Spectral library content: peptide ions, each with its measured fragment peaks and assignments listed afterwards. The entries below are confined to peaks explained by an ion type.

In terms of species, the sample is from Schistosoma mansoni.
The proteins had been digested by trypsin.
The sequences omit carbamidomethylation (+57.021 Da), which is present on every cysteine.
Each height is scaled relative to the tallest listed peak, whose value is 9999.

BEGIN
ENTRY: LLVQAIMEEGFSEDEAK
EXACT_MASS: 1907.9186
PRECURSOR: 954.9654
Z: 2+
m/z,intensity,assignment
227.175,9999,b2+
1271.515,8919,y11+
199.180,7342,a2+
201.123,6140,y2-NH3+
147.113,5378,y1+
882.373,4821,y8+
1140.480,4675,y10+
299.171,4460,internal-VQA
462.219,3815,y4+
313.187,3624,internal-QAI
678.291,3378,y6+
1455.634,3173,y13+
200.140,2733,y2-H2O+
1011.438,2586,y9+
591.258,2290,y5+
374.119,2055,internal-EDE
END
Estimated probability: 99%